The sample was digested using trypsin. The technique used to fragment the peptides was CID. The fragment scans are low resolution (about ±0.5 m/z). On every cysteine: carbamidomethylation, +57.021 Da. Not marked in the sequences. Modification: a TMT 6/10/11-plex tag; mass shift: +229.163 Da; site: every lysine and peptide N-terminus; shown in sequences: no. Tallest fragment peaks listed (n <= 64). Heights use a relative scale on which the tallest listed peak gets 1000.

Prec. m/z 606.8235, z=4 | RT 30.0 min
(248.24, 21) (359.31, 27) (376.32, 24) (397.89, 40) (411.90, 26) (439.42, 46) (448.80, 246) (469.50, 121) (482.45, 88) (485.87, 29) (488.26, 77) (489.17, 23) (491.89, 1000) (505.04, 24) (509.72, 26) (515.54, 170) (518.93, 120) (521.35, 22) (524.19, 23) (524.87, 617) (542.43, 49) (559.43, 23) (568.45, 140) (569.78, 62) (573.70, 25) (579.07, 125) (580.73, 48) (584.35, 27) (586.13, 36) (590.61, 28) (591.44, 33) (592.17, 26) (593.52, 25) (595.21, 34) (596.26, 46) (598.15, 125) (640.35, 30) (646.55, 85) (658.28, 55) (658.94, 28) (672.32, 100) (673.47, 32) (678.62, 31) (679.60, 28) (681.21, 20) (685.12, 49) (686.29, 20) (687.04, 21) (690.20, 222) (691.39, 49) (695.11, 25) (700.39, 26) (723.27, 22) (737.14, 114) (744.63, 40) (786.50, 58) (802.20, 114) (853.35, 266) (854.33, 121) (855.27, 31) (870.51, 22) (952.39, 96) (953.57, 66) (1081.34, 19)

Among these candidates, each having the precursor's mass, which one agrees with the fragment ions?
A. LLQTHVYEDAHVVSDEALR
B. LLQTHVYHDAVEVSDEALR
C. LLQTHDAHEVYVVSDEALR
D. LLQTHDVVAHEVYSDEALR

Answer: D
Matches (b and y ions) = 14 for A, 15 for B, 18 for C and 25 for D.

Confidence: confident
Ion assignments: 359.31 y3+ | 448.80 b10+++ | 469.50 b6++ | 488.26 y4+ | 489.17 y4+ isotope | 491.89 b11+++ | 518.93 b7++ | 524.87 b12+++ | 568.45 b8++ | 579.07 b13+++ | 584.35 b3+ | 646.55 b15+++ | 672.32 b10++ or y6-H2O+ | 690.20 y6+ | 691.39 y6+ isotope | 737.14 b11++ | 786.50 b12++ | 802.20 y14++ | 853.35 y7+ | 854.33 y7+ isotope | 870.51 y15++ | 952.39 y8+ | 953.57 y8+ isotope | 1081.34 y9+